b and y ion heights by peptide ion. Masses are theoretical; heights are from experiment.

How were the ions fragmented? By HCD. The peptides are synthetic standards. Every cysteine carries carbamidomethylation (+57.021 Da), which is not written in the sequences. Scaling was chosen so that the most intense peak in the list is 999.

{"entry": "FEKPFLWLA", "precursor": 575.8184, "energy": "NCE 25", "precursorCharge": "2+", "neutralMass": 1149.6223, "mzs": [203.139, 277.118, 381.713, 389.218, 405.213, 474.753, 531.295, 649.334, 746.424, 762.419, 874.519, 948.498, 1003.561, 1061.582], "intensities": [370, 100, 10, 60, 30, 380, 330, 20, 40, 320, 130, 999, 20, 30], "annotation": ["y2", "b2", "b6^2", "y3", "b3", "b7^2", "b8^2", "b5", "y6", "b6", "y7", "b7", "y8", "b8"]}

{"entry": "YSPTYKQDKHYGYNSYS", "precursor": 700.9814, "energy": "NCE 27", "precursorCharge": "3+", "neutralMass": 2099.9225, "mzs": [106.050, 251.103, 269.113, 356.145, 449.203, 612.266, 706.336, 734.846, 745.339, 816.378, 826.871, 853.336, 873.400, 877.394, 916.916, 925.921, 969.437, 983.447, 998.447, 1118.490], "intensities": [200, 500, 280, 20, 20, 100, 40, 40, 10, 60, 60, 20, 420, 50, 999, 649, 110, 40, 170, 20], "annotation": ["y1", "b2", "y2", "y3", "b4", "b5", "b11^2", "b12^2", "y12^2", "b13^2", "y13^2", "y7", "b14^2", "y14^2", "b15^2", "y15^2", "y16^2", "b8", "b16^2", "y9"]}

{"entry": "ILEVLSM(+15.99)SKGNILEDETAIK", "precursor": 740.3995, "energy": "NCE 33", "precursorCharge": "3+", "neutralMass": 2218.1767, "mzs": [147.113, 227.175, 260.197, 331.234, 356.218, 432.282, 455.286, 561.324, 594.818, 665.864, 676.351, 709.380, 782.898, 805.394, 826.414, 882.956, 918.478, 932.490, 997.012, 1031.562, 1053.554, 1145.605, 1188.629, 1202.626, 1330.721, 1417.753], "intensities": [290, 999, 270, 150, 669, 200, 210, 240, 50, 20, 240, 100, 110, 360, 460, 360, 460, 250, 509, 90, 140, 80, 120, 410, 70, 70], "annotation": ["y1", "b2", "y2", "y3", "b3", "y4", "b4", "y5", "b11^2", "y12^2", "y6", "y13^2", "y14^2", "y7", "y15^2", "y16^2", "y8", "y17^2", "y18^2", "y9", "y19^2", "y10", "b11", "y11", "y12", "y13"]}